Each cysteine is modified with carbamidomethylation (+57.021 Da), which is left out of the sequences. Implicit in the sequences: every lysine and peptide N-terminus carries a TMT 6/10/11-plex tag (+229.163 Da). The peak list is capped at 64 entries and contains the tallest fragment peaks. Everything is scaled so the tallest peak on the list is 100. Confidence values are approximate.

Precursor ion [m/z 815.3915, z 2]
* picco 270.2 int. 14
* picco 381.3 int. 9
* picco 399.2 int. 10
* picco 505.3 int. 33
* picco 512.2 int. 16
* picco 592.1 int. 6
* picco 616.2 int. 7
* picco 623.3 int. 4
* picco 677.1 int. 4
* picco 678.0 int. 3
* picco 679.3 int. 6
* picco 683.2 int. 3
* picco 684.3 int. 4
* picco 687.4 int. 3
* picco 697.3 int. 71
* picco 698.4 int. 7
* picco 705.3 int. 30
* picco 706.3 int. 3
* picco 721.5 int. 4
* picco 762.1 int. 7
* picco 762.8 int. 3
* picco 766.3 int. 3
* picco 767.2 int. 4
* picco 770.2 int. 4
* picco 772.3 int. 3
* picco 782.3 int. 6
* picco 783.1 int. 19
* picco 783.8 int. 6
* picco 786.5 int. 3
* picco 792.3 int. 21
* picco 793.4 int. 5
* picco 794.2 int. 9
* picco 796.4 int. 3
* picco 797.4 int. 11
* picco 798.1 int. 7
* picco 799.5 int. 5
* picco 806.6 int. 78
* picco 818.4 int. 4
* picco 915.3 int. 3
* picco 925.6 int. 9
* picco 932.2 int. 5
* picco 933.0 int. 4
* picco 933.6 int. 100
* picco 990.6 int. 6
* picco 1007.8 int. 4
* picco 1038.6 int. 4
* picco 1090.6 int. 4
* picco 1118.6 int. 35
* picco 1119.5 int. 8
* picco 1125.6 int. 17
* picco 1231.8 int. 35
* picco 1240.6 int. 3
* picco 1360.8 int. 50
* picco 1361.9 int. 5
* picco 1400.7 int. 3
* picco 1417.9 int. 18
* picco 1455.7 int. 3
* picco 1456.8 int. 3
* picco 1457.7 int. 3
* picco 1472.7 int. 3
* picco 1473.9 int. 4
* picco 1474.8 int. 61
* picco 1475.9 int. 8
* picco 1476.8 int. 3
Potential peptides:
1. CDSLLDGQLEGGH (confident)
Mods: only the fixed ones
Chemical formula: C64[13C]4H109N18[15N]O25S
Share of listed intensity explained: 78%
Backbone bonds with an ion: 12 of 12
Species: Paratrimastix pyriformis
Neutral mass: 1628.768 Da
Specificity: one end was not made by the enzyme
Residues the ladder does not order: none
Fragment annotation:
y3: 270.2
y4-H2O: 381.3
y4: 399.2
b2: 505.3
y5: 512.2
y6-NH3: 623.3
y7-H2O: 679.3
b4-H2O: 687.4
y7: 697.3
y7 13C: 698.4
b4: 705.3
b4 13C: 706.3
p-H2O^2: 806.6
b5: 818.4
y9: 925.6
b6: 933.6
b7: 990.6
y10: 1038.6
a8: 1090.6
b8: 1118.6
b8 13C: 1119.5
y11: 1125.6
b9: 1231.8
y12: 1240.6
b10: 1360.8
b10 13C: 1361.9
b11-NH3: 1400.7
b11: 1417.9
b12-NH3: 1457.7
b12: 1474.8
b12 13C: 1475.9

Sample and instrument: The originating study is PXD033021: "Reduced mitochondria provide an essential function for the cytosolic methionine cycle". The sample derives from Paratrimastix pyriformis. Digestion of the proteins employed trypsin. The instrument was Orbitrap Fusion, and the fragmentation method was CID. MS2 resolution: low (0.5 m/z tolerance).